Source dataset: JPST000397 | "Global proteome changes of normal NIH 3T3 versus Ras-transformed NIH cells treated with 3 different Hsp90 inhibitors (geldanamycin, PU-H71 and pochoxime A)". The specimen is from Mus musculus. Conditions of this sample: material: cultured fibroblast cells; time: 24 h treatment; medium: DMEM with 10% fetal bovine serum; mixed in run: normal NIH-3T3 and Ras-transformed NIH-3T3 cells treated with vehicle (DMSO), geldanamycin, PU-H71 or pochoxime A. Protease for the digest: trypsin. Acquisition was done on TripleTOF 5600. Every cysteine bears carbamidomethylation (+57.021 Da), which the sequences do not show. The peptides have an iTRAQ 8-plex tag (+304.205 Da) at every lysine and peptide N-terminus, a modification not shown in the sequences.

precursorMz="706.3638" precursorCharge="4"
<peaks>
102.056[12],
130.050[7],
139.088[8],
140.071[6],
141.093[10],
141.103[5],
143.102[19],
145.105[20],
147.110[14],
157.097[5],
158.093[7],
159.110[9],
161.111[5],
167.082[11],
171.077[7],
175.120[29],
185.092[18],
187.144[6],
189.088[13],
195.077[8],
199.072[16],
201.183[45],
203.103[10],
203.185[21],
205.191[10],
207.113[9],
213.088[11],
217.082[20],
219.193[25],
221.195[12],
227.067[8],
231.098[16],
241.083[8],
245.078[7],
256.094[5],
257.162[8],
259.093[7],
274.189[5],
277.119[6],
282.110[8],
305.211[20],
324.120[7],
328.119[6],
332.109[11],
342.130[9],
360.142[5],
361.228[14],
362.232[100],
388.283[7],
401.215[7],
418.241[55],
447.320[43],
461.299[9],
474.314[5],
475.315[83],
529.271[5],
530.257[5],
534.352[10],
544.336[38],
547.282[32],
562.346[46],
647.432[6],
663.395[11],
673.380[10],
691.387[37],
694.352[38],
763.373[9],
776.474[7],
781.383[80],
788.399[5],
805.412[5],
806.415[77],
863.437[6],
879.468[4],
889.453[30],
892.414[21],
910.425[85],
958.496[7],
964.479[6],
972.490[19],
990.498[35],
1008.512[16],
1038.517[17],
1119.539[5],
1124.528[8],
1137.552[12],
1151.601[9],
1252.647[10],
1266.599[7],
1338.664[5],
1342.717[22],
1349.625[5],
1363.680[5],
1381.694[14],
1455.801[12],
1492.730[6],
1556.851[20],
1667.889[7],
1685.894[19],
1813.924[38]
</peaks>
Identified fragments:
* 175.12 = y1+
* 274.19 = y2+
* 418.24 = y4+
* 547.28 = y5+
* 694.35 = y6+
* 781.38 = y7+
* 910.43 = y8+
* 1342.72 = y9+
* 1455.80 = y10+
* 1556.85 = y11+
* 1685.89 = y12+
* 958.50 = y14++
* 362.23 = b1+
* 475.32 = b2+
* 562.35 = b3+
* 691.39 = b4+
* 806.42 = b5+
* 1008.51 = b7+
* 1137.55 = b8+
* 1266.60 = b9+
* 158.09 = y1-NH3+
* 257.16 = y2-NH3+
* 401.22 = y4-NH3+
* 529.27 = y5-H2O+
* 530.26 = y5-NH3+
* 763.37 = y7-H2O+
* 892.41 = y8-H2O+
* 1667.89 = y12-H2O+
* 544.34 = b3-H2O+
* 673.38 = b4-H2O+
* 788.40 = b5-H2O+
* 889.45 = b6-H2O+
* 990.50 = b7-H2O+
* 1119.54 = b8-H2O+
* 1349.63 = b10-H2O+
* 447.32 = a2+
* 534.35 = a3+
* 663.40 = a4+
* 185.09 = internal TT-H2O
* 189.09 = internal SE-CO
* 199.07 = internal SE-H2O
* 203.10 = internal TT
* 213.09 = internal TE-H2O
* 217.08 = internal SE
* 227.07 = internal ED-H2O
* 231.10 = internal TE
* 241.08 = internal EE-H2O
* 245.08 = internal ED
* 259.09 = internal EE
* 277.12 = internal FE
* 332.11 = internal SED
* 647.43 = internal TLK
* 776.47 = internal ETLK
* 102.06 = imm. E
* 305.21 = intact tag
Sequence: GLSEDTTEETLKESFEGSVR (confidence 99%)
Modifications: only the fixed ones | Error: -6.4 ppm | Backbone bonds with an ion: 18 of 19 | Protein's organism: Mus musculus | Precursor neutral mass: 2821.426 Da